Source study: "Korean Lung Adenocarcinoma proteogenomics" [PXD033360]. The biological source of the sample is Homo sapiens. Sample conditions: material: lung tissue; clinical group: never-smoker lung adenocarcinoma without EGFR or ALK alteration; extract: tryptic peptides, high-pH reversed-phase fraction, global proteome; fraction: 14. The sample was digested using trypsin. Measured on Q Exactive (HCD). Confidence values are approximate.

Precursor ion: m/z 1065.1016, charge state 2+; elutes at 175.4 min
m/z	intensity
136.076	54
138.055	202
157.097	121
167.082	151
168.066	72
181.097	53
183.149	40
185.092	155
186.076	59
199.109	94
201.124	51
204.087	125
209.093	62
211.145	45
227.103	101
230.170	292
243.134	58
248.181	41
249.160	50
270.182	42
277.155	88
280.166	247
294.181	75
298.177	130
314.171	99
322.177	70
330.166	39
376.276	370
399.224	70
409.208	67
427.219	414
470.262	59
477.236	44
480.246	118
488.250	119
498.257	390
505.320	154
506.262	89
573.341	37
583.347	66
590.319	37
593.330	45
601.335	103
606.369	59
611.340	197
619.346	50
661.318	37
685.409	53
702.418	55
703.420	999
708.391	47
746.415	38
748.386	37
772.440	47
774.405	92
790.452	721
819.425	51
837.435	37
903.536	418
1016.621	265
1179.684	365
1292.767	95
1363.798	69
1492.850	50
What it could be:
* EPIPSLEAIYLLSPTEK[TMT6plex] (probable, 95%)
* EPISPLEAIYLLSPTEK[TMT6plex] (outside chance, 5%)
Two adjacent residues could be the other way round.
Modified residues: a TMT 6/10/11-plex tag on K17
Calculated mass: 2128.1870 Da
Error: +0.8 ppm
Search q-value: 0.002
Protein: Syntaxin-binding protein 2 (STXBP2, Q15833)
Position in protein: 66-82
Species: Homo sapiens
Fragment annotation under the best match: 136.076 = Imm-Y, 157.097 = int(PS-CO), 167.082 = int(PS-H2O), 183.149 = int(PI-CO), 185.092 = int(PS), 199.109 = a2, 201.124 = int(SL), 209.093 = b2-H2O, 211.145 = int(PI), 227.103 = b2, 230.170 = whole tag, 243.134 = int(LE), 249.160 = int(IY-CO), 277.155 = int(IY), 280.166 = int(IPS-H2O), 298.177 = int(IPS), 314.171 = int(LEA), 322.177 = b3-H2O, 330.166 = int(SLE), 376.276 = y1, 399.224 = int(LSPT), 427.219 = int(PSLE), 477.236 = int(EAIY), 498.257 = int(PSLEA), 505.320 = y2, 506.262 = b5-H2O, 606.369 = y3, 611.340 = int(PSLEAI), 619.346 = b6-H2O, 685.409 = y4-H2O, 703.420 = y4, 748.386 = b7-H2O, 772.440 = y5-H2O, 790.452 = y5, 819.425 = b8-H2O, 837.435 = b8, 903.536 = y6, 1016.621 = y7, 1179.684 = y8, 1292.767 = y9, 1363.798 = y10, 1492.850 = y11